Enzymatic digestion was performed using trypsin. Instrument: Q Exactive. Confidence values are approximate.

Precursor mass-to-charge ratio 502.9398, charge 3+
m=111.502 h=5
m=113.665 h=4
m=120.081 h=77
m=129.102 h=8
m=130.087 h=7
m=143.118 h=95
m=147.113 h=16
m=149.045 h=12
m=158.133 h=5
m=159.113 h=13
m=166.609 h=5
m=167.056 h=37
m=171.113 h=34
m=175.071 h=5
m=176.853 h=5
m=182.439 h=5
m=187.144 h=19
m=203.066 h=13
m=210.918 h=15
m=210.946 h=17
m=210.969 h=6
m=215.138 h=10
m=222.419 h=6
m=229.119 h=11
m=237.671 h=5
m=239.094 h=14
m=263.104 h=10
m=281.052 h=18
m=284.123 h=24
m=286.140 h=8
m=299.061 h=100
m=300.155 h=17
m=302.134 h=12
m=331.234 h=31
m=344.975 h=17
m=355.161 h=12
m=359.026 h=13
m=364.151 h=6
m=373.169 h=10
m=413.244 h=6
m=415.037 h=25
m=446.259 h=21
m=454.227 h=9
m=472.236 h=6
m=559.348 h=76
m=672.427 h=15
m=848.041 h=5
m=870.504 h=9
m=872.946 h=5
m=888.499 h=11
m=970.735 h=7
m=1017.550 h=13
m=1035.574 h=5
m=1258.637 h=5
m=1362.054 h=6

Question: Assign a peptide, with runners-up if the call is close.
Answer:
  AVDSVFDTILDALK: 99%

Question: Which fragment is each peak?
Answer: imm. F at 120.081 | y1-18 at 129.102 | y1-17 at 130.087 | a2 at 143.118 | y1 at 147.113 | b2 at 171.113 | internal DS-28 at 175.071 | internal TI-28 at 187.144 | internal DS at 203.066 | internal TI at 215.138 | internal LD at 229.119 | internal FD at 263.104 | internal VDS-18 at 284.123 | b3 at 286.140 | internal LDA at 300.155 | internal VDS at 302.134 | y3 at 331.234 | b4-18 at 355.161 | internal FDT at 364.151 | b4 at 373.169 | y4 at 446.259 | b5-18 at 454.227 | b5 at 472.236 | y5 at 559.348 | y6 at 672.427 | y8-18 at 870.504 | y8 at 888.499 | y9-18 at 1017.550 | y9 at 1035.574

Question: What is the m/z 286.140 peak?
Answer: m/z 286.140 is identified as b3, representing the first 3 residues (AVD), charge 1+.